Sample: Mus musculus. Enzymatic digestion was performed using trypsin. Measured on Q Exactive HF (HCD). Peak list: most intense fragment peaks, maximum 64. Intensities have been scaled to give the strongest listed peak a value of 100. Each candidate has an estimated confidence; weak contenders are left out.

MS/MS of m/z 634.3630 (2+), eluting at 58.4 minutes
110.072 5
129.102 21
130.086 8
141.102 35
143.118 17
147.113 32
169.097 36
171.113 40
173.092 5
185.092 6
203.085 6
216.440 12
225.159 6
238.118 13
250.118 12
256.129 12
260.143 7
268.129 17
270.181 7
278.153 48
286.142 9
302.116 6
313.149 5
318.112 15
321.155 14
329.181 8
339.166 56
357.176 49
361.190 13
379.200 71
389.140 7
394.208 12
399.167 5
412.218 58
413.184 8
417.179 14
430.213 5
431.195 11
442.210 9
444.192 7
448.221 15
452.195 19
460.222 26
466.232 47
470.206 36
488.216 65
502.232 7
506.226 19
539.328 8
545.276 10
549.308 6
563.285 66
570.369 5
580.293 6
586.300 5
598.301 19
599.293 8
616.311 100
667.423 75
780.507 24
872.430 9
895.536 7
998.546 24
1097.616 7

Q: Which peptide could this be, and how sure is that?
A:
  VAVCDIPPRGLK (firm, 99%)

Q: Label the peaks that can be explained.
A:
147.113 → y1+
570.369 → y5+
667.423 → y6+
780.507 → y7+
895.536 → y8+
998.546 → y9+
1097.616 → y10+
549.308 → y10++
171.113 → b2+
270.181 → b3+
488.216 → b5+
129.102 → y1-H2O+
130.086 → y1-NH3+
470.206 → b5-H2O+
143.118 → a2+
460.222 → a5+
318.112 → internal-VCD
431.195 → internal-VCDI